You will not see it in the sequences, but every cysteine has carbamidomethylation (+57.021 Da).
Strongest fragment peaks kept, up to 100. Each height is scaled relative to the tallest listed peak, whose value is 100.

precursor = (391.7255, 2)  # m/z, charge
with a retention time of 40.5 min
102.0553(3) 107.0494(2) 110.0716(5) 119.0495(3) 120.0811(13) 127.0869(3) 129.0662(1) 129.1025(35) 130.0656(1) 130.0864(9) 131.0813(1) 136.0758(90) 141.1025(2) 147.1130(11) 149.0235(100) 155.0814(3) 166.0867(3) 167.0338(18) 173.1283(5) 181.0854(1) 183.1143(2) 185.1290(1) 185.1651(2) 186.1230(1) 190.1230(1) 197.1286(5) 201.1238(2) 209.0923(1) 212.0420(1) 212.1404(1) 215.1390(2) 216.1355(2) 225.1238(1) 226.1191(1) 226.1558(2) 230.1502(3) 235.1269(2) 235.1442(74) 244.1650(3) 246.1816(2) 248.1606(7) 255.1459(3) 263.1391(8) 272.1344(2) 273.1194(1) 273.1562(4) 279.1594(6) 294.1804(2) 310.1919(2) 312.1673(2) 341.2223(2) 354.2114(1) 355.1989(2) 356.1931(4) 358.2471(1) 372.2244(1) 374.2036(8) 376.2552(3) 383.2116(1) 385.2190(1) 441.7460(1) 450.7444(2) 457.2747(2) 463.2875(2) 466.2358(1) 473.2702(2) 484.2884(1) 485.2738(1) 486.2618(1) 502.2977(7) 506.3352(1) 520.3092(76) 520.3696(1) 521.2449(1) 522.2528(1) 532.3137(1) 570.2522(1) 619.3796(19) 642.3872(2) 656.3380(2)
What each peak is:
136.08  imm(Y)
520.31  y5
235.14  a2
129.10  y1-H2O
619.38  y6
147.11  y1
130.09  y1-NH3
374.20  internal-GSKT
263.14  b2
502.30  y5-H2O
248.16  y2
273.16  internal-GSK
230.15  y2-H2O
376.26  y3
255.15  internal-GSK-H2O
463.29  y4
216.14  internal-SK
310.19  y6(2+)
372.22  internal-VGSK
358.25  y3-H2O
383.21  precursor-NH3(2+)
Candidates: {"YVGSKTK": 0.90}
Elemental formula: C35H59N9O11
Intensity explained: 61%
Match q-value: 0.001
Species: Homo sapiens
Neutral mass: 781.436 Da
Specificity: one end was not made by the enzyme

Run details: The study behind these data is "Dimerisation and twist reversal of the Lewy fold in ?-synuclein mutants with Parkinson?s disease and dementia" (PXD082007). The sample was obtained from Homo sapiens. For digestion, trypsin was used. Method used for fragmentation: HCD.